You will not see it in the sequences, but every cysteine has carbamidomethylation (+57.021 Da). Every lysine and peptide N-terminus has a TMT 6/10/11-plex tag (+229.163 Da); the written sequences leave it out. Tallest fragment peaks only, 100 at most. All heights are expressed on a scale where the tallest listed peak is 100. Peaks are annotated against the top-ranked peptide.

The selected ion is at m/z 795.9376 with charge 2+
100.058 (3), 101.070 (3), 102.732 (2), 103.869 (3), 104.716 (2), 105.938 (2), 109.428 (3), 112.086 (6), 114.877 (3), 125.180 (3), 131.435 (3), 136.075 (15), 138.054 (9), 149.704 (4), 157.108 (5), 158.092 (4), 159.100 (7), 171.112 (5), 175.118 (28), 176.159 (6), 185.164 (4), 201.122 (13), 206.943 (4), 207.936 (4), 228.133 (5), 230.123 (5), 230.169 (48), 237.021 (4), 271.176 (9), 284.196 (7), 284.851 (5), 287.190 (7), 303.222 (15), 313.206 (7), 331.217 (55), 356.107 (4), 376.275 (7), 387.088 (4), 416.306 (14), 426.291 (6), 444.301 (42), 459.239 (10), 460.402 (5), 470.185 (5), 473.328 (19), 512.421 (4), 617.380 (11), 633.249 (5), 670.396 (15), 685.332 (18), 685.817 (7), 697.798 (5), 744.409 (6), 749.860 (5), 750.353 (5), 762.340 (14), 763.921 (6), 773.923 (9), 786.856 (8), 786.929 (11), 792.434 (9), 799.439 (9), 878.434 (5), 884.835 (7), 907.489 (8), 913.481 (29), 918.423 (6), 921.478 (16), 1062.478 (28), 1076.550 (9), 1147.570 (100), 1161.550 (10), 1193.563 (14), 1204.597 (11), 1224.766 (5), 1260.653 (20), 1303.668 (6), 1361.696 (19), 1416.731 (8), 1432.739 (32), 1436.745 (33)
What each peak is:
imm(Q) 101.070
imm(R-17) 112.086
imm(Y) 136.075
y1-18 157.108
y1-17 158.092
y1 175.118
internal QV 228.133
tag ion 230.169
y2-17 271.176
a1 303.222
b1 331.217
a2 416.306
b2-18 426.291
b2 444.301
internal PEEN 470.185
internal PEENY 633.249
b4 670.396
p-18^2 786.929
y6 792.434
b5 799.439
b6 913.481
y7 921.478
b7 1076.550
y9 1147.570
b8 1204.597
y10 1260.653
b9 1303.668
Proposed peptide: TLPEENYQVLR (0.99)
Mods: only the fixed ones
Monoisotopic mass: 1589.8616 Da
Mass error: -0.6 ppm
Share of listed intensity explained: 53%
Bonds covered: 9 of 10
Protein: Rho GTPase activating protein 1 (ARHGAP1, A0ABI7XR39)
Residues: 369-379
Organism: Felis catus
Order not fixed by the main ion series: P3-E4

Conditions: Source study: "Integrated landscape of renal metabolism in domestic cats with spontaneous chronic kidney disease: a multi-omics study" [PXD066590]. The origin of the sample is Felis catus. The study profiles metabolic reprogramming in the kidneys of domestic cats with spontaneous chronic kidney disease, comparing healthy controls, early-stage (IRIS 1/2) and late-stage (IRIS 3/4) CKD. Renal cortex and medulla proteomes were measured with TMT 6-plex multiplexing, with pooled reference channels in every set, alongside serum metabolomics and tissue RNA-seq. Tissue bead-beaten in RIPA, spiked with beta-lactoglobulin, reduced, alkylated, acetone precipitated, trypsin/Lys-C digested, TMT 6-plex labelled, pooled, RP and SCX cleaned; nanoLC-MS/MS on Orbitrap Fusion Lumos, three injections per TMT set. Sample details: material: kidney cortex. Proteins were subjected to digestion with trypsin. The mass spectrometer used for acquisition was Orbitrap Fusion Lumos.